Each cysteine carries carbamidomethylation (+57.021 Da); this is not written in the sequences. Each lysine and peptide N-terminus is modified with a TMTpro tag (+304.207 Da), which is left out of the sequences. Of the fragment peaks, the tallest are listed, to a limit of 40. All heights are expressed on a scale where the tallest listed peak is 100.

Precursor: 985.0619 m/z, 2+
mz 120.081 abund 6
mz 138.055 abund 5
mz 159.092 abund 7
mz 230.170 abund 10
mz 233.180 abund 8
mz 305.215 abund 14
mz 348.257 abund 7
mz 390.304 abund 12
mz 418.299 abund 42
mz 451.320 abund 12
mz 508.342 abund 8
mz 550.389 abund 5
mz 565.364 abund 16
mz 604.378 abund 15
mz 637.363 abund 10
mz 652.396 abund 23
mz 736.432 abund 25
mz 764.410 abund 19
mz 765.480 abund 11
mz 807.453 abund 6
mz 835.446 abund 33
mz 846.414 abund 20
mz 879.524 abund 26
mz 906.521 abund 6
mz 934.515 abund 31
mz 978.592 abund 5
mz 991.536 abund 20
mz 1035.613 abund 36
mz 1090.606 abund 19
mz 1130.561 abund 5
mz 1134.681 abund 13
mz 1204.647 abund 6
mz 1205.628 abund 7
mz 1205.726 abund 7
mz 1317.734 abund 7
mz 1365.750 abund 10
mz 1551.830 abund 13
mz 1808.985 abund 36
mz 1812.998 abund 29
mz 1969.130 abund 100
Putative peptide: LWCAVGVNLSGGK 99%
Elemental formula: C76[13C]14H147N19[15N]4O23S
Monoisotopic mass: 1968.1112 Da
Precursor mass error: -1.0 ppm
Intensity explained: 75%
Bonds covered: 12 of 12
Measured neutral mass: 1968.109 Da
Matched peaks:
451.32: y1
508.34: y2
565.36: y3
652.40: y4
765.48: y5
879.52: y6
978.59: y7
1035.61: y8
1134.68: y9
1205.73: y10
1365.75: y11
1551.83: y12
418.30: b1
604.38: b2
764.41: b3
835.45: b4
934.52: b5
991.54: b6
1090.61: b7
1204.65: b8
1317.73: b9
390.30: a1
807.45: a4
906.52: a5
1969.13: p
159.09: imm W
305.22: whole tag

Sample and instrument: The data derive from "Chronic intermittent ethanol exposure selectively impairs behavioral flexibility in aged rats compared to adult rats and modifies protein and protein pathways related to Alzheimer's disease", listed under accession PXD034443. The sample material stems from Rattus norvegicus. Conditions of this sample: material: hippocampus; time: aged (70 weeks old at start); tmt mix: ethanol gavage and water gavage rats; fraction: 1. Protein cleavage by trypsin. Source instrument: Q Exactive HF.